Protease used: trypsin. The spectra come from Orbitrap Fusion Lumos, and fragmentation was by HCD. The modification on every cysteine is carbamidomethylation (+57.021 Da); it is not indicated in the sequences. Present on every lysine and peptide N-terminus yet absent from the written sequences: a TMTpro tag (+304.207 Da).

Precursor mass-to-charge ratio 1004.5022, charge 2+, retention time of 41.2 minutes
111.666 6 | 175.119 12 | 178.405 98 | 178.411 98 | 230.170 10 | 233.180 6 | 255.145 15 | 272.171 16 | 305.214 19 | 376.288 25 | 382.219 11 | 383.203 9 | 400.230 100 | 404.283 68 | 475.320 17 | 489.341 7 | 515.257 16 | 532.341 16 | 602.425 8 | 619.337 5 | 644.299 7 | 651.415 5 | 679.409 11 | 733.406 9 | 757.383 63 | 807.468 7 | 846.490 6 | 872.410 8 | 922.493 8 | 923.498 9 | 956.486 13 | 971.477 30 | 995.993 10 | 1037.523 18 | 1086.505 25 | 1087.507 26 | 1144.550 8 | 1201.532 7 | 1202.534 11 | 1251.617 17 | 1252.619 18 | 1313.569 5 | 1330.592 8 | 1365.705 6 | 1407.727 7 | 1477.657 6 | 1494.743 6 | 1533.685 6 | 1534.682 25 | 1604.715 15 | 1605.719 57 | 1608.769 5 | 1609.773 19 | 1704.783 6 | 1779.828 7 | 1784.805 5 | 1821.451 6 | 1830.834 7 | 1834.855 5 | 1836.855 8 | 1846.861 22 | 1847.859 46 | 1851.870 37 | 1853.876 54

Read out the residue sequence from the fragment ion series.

A neutral mass of 2006.990 Da follows from the precursor at m/z 1004.5022 with charge 2+.

y ladder from the C-terminus, baseline water + proton = 19.018:
y1 175.119: +156.101 = R
y2 272.171: +97.052 = P
y3 400.230: +128.059 = Q
y4 515.257: +115.027 = D
y5 644.299: +129.042 = E
y6 757.383: +113.084 = L/I
y7 872.410: +115.027 = D
y8 971.477: +99.067 = V
y9 1086.505: +115.028 = D
y10 1201.532: +115.027 = D
y? 1533.685: +332.153 = a gap that this step does not resolve
y? 1604.715: +71.030 = A
Remaining mass between the last y ion and MH+: 403.28 = V with the terminal +304.21

The b series is read from the N-terminus and starts from a proton (1.007):
b1 404.283: +403.276 = V with the terminal +304.21
b2 475.320: +71.037 = A
b3 532.341: +57.021 = G
b4 679.409: +147.068 = F
b5 807.468: +128.059 = Q
b6 922.493: +115.025 = D
b7 1037.523: +115.030 = D
b9 1251.617: +214.094 = a gap that may be D + V (this step gives no order)
b? 1608.769: +357.152 = a gap that this step does not resolve
Interval from the last b ion to the full peptide (MH+ less H2O): 381.22 = a gap that this step does not resolve

matched_peptide = VAGFQDDVDLEDQPR; calculated_mass = 2006.987 Da. These steps cannot tell L from I.

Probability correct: 99%
Peak labels:
175.119  y1
255.145  y2-NH3
272.171  y2
305.214  tag ion
376.288  a1
382.219  y3-H2O
383.203  y3-NH3
400.230  y3
404.283  b1
475.320  b2
515.257  y4
532.341  b3
644.299  y5
651.415  a4
679.409  b4
757.383  y6
807.468  b5
872.410  y7
922.493  b6
923.498  b6 M+1
971.477  y8
995.993  precursor-NH3²⁺
1037.523  b7
1086.505  y9
1087.507  y9 M+1
1201.532  y10
1251.617  b9
1252.619  b9 M+1
1533.685  y13
1604.715  y14
1608.769  b12